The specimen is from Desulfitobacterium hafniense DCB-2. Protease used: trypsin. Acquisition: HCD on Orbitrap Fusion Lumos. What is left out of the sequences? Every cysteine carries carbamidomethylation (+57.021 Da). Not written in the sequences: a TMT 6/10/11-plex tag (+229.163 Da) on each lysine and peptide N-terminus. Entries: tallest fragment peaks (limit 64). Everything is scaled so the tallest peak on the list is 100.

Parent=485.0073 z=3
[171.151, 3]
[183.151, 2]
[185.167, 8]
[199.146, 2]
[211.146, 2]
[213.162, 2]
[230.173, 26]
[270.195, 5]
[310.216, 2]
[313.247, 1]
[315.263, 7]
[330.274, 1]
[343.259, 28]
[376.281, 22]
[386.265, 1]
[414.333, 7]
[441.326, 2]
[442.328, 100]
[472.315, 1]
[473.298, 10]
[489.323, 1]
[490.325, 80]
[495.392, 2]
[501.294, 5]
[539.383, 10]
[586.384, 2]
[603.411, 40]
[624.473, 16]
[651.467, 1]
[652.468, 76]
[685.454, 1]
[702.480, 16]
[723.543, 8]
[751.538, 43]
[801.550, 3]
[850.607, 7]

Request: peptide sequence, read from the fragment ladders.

The precursor, m/z 485.0073 with charge state 3+, has neutral mass 1452.000 Da.

y ions read from the C-terminal end; the starting point is water plus a proton (19.018):
y1 376.281: +357.263 = K(+229.16)
y2 490.325: +114.044 = N
y3 603.411: +113.086 = L/I
y4 702.480: +99.069 = V
y5 801.550: +99.070 = V
From: last y ion; to: whole peptide (MH+); difference: 651.46 = residues not identified by this step

Stepping through the b ions from the N-terminus, beginning from a proton (1.007):
b1 343.259: +342.252 = L/I with the terminal +229.16
b2 442.328: +99.069 = V
b3 539.383: +97.055 = P
b4 652.468: +113.085 = L/I
b5 751.538: +99.070 = V
b6 850.607: +99.069 = V
Difference between MH+ less water and the last b ion: 584.39 = residues not identified by this step

Record: peptide LVPIVVINK, matched; mass 1451.985 Da, calculated. The ladders do not distinguish L from I.

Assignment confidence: confident
Peak annotations: 376.281 is y1, 490.325 is y2, 603.411 is y3, 702.480 is y4, 801.550 is y5, 343.259 is b1, 442.328 is b2, 539.383 is b3, 652.468 is b4, 751.538 is b5, 850.607 is b6, 472.315 is y2-H2O, 473.298 is y2-NH3, 586.384 is y3-NH3, 685.454 is y4-NH3, 315.263 is a1, 414.333 is a2, 624.473 is a4, 723.543 is a5, 171.151 is internal-VV-CO, 183.151 is internal-PI-CO, 185.167 is internal-IV-CO, 199.146 is internal-VV, 211.146 is internal-PI, 213.162 is internal-IV, 310.216 is internal-VPI, 230.173 is tag ion